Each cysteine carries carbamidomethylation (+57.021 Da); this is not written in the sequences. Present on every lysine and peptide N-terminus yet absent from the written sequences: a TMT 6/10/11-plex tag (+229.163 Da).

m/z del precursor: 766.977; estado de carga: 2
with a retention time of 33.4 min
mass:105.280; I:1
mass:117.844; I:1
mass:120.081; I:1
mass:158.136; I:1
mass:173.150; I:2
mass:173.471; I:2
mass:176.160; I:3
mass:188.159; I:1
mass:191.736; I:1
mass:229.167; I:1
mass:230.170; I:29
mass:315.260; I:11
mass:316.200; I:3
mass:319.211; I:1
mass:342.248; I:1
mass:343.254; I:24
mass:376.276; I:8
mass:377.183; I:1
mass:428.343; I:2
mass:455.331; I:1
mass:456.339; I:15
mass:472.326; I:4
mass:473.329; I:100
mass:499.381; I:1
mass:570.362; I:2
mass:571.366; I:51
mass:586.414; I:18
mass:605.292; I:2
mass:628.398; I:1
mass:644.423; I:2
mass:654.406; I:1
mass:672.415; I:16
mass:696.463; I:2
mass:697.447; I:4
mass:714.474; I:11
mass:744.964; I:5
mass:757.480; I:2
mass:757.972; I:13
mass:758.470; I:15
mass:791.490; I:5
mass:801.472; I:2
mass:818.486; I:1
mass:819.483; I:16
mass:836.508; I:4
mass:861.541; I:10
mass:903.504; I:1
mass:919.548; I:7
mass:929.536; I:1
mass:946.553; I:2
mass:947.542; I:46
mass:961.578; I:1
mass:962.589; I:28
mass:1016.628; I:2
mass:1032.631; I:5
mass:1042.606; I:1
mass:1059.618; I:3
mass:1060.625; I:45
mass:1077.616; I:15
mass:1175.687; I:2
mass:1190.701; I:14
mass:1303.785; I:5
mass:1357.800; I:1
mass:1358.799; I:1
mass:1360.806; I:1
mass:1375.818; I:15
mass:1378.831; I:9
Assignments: {"120.081": "imm F", "230.170": "whole tag", "315.260": "a1", "343.254": "b1", "376.276": "y1", "377.183": "int(TFQ)", "428.343": "a2", "456.339": "b2", "473.329": "y2", "571.366": "b3", "586.414": "y3", "644.423": "a4", "654.406": "b4-H2O", "672.415": "b4", "696.463": "y4-H2O", "697.447": "y4-NH3", "714.474": "y4", "757.972": "prec-H2O^2", "758.470": "prec-NH3^2", "791.490": "a5", "801.472": "b5-H2O", "819.483": "b5", "861.541": "y5", "919.548": "a6", "929.536": "b6-H2O", "947.542": "b6", "962.589": "y6", "1032.631": "a7", "1042.606": "b7-H2O", "1060.625": "b7", "1077.616": "y7", "1190.701": "y8"}
Suggested sequence: LLDTFQLPK (99%)
PTMs: only the fixed ones; Elemental formula: C67[13C]8H123N13[15N]2O18; Intensity explained: 86%; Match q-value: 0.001

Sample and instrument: Sample: Chlamydomonas reinhardtii. Recorded for this sample: material: extracellular vesicles from culture medium. Digestion enzyme: trypsin. Acquisition: HCD on Orbitrap Fusion.